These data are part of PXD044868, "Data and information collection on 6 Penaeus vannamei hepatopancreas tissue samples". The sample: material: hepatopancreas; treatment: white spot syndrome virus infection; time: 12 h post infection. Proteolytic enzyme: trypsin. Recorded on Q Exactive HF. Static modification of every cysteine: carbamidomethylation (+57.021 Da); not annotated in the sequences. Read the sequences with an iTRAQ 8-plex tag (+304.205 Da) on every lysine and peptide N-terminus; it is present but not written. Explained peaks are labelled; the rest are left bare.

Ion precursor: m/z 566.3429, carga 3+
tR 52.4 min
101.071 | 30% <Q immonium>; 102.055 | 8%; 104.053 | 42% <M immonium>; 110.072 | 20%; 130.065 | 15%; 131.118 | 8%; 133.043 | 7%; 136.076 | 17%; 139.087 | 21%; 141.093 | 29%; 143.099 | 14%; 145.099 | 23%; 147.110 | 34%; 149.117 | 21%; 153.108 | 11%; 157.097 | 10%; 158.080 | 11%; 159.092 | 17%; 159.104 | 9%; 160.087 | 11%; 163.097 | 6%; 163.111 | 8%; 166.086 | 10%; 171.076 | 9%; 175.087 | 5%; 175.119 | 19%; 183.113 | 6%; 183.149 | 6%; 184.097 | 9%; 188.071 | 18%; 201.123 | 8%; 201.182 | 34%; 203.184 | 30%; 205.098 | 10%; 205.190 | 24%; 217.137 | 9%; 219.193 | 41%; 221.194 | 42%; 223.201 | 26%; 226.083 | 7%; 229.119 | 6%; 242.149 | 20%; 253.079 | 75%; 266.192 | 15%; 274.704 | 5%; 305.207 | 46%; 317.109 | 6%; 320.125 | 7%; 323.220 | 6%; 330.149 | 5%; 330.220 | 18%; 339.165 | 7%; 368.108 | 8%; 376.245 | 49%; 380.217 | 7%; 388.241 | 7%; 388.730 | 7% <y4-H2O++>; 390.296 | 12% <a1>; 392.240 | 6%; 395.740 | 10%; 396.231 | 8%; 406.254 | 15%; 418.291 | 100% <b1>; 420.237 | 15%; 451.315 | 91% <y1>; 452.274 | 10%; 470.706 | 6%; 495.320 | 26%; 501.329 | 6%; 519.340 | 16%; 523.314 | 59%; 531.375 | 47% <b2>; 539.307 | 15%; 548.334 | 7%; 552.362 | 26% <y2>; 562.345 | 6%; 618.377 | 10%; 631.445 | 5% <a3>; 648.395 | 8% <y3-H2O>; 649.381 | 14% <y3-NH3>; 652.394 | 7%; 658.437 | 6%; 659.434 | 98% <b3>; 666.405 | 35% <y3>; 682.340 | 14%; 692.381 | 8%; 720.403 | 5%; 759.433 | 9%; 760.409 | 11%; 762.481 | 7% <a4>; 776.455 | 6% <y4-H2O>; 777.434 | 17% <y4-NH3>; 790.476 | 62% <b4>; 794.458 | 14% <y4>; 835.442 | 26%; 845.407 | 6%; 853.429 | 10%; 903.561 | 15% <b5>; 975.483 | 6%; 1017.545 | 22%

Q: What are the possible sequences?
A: IIQMLQNTK, probability 0.99

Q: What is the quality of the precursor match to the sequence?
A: m/z (calc) = 566.3462; error = -5.8 ppm.

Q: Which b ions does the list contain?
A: b1, b2, b3, b4 and b5.

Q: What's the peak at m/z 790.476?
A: The signal at m/z 790.476 is annotated b4: the first 4 residues (IIQM), charge 1+.